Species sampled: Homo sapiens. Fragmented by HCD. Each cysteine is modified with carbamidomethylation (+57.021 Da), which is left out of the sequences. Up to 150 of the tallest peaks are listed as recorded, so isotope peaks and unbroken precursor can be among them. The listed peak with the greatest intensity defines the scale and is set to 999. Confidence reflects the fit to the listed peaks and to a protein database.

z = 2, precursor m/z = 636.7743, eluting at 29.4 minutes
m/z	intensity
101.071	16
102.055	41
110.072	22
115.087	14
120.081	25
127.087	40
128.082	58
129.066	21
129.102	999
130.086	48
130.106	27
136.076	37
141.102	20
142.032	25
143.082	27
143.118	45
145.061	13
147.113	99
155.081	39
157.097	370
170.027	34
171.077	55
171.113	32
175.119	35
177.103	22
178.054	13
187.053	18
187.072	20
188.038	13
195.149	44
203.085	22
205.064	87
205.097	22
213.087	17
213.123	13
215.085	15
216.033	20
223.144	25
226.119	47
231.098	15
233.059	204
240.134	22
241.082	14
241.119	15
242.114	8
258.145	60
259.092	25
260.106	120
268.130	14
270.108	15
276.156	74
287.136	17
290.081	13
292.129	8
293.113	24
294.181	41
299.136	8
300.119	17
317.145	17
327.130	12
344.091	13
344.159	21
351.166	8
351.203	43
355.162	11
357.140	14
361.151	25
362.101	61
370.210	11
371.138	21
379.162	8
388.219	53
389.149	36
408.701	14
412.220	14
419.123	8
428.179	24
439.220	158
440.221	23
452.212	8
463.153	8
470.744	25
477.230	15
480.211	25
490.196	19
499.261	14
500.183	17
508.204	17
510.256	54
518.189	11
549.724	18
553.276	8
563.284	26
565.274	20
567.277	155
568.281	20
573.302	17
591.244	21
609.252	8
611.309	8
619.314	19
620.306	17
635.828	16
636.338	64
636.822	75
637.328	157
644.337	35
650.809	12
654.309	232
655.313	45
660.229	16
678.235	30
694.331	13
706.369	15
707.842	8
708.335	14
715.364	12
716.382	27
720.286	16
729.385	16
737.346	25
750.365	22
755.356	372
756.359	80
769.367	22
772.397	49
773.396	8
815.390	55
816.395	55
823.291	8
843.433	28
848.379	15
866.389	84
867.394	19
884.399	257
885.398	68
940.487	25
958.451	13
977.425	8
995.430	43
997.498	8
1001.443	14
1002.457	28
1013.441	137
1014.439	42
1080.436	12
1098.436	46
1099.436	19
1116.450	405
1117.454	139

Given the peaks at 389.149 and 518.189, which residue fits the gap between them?
It works out to 129.040, which fits glutamate (E) (residue mass 129.043).

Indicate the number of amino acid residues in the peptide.
It contains 11 residues.

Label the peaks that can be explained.
147.113 (y1 +K) | 276.156 (y2 +E) | 439.220 (y3 +Y) | 510.256 (y4 +A) | 567.277 (y5 +G) | 654.309 (y6 +S) | 755.356 (y7 +T) | 884.399 (y8 +E) | 1013.441 (y9 +E) | 260.106 (b2 +VC) | 389.149 (b3 +E) | 518.189 (b4 +E) | 129.102 (y1-H2O) | 130.086 (y1-NH3) | 258.145 (y2-H2O) | 737.346 (y7-H2O) | 866.389 (y8-H2O) | 995.430 (y9-H2O) | 371.138 (b3-H2O) | 500.183 (b4-H2O) | 361.151 (a3) | 490.196 (a4) | 292.129 (GAY internal) | 317.145 (TSGA internal) | 379.162 (SGAY internal) | 419.123 (CEE internal) | 102.055 (imm(E)) | 136.076 (imm(Y)) | 130.106 (y1-H2O isotope) | 440.221 (y3 isotope) | 568.281 (y5 isotope) | 655.313 (y6 isotope) | 756.359 (y7 isotope) | 867.394 (y8-H2O isotope) | 885.398 (y8 isotope) | 1014.439 (y9 isotope)

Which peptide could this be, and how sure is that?
1) VCEETSGAYEK (firm, 99%)

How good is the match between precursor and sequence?
Theoretical m/z = 636.7743, thus error = +0.1 ppm.

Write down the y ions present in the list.
y1, y2, y3, y4, y5, y6, y7, y8 and y9.

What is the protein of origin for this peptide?
Protein AMBP (AMBP, P02760), residues 90 to 100.

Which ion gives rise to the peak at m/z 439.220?
m/z 439.220: y3, the last 3 residues (YEK), charge 1+.